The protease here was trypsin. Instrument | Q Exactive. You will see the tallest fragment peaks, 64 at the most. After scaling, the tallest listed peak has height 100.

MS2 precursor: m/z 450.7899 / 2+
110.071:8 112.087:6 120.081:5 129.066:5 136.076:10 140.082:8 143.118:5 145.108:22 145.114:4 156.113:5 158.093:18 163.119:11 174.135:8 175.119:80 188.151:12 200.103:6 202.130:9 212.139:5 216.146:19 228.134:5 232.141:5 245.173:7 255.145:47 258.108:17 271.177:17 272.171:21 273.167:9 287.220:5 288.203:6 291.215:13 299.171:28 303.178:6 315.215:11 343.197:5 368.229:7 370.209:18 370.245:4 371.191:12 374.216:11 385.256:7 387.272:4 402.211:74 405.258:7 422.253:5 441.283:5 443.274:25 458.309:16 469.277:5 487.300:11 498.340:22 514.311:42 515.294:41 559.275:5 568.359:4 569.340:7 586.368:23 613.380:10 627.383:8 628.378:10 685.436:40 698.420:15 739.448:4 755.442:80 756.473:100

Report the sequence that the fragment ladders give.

Precursor (2+) at m/z 450.7899: neutral mass 899.565 Da.

Reading from the C-terminal end, the y series starts at water plus a proton (19.018):
y1 175.119: +156.101 = R
y2 288.203: +113.084 = L/I
y3 387.272: +99.069 = V
y4 458.309: +71.037 = A
y5 586.368: +128.059 = Q
y6 685.436: +99.068 = V
Spacing between the final y ion and MH+: 215.14 = A with the terminal +144.10

From a start of one proton (1.007), the b ions read from the N-terminal end:
b1 216.146: +215.139 = A with the terminal +144.10
b2 315.215: +99.069 = V
b3 443.274: +128.059 = Q
b4 514.311: +71.037 = A
b5 613.380: +99.069 = V
From the last b ion up to MH+ less water: 269.18 = a mass that would fit L/I + R

The match is (+144.10)-AVQAVLR (calculated mass 899.567 Da). The masses do not tell L from I, so that choice is not read from the ladders.

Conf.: 99%
Annotation: 175.12 y1, 288.20 y2, 387.27 y3, 458.31 y4, 586.37 y5, 685.44 y6, 216.15 b1, 315.22 b2, 443.27 b3, 514.31 b4, 613.38 b5, 158.09 y1-17, 271.18 y2-17, 370.25 y3-17, 441.28 y4-17, 569.34 y5-17, 188.15 a1, 287.22 a2, 299.17 int(VQA), 112.09 immonium R-17, 145.11 whole tag